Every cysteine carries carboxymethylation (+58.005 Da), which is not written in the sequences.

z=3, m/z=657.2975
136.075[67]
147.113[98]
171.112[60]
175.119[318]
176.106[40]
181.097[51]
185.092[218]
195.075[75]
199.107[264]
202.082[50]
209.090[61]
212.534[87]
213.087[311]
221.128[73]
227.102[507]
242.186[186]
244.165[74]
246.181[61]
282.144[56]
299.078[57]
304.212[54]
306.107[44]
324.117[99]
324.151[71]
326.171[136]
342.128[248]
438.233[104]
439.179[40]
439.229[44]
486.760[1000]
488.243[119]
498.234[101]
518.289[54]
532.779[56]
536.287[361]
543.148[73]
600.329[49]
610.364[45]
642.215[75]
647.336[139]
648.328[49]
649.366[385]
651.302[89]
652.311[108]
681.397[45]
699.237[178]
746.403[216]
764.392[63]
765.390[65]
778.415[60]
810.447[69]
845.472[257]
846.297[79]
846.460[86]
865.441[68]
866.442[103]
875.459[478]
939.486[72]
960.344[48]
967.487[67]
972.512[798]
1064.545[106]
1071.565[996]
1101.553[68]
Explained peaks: 147.113 y1 +K; 246.181 y2 +V; 610.364 y5 +HNI; 681.397 y6 +A; 810.447 y7 +E; 939.486 y8 +E; 299.078 b2 +HC; 543.148 b4 +DE; 642.215 b5 +V; 699.237 b6 +G; 846.297 b7 +F; 960.344 b8 +N; 651.302 prec-H2O^3+
Call: HCDEVGFNAEEAHNIVK 0.90
Mods: only the fixed ones
Matched intensity: 10%
Backbone bonds with an ion: 12 of 16
Species: Callithrix jacchus
Observed mass: 1968.871 Da
Probably mixed in: DPEPPEPLTYR (2+, m/z 657.32): 175.119 y1; 213.087 b2; 342.128 b3; 439.179 b4; 439.229 y3; 649.366 y5; 875.459 y7; 972.512 y8; 1101.553 y9

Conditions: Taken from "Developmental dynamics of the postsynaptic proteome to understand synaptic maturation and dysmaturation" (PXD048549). The study's record names Callithrix jacchus and Mus musculus. Sample details: health: normal; time: adult; extract: postsynaptic density fraction. The protease here was trypsin. The fragmentation method was HCD, and the measurements were made on Q Exactive HF-X.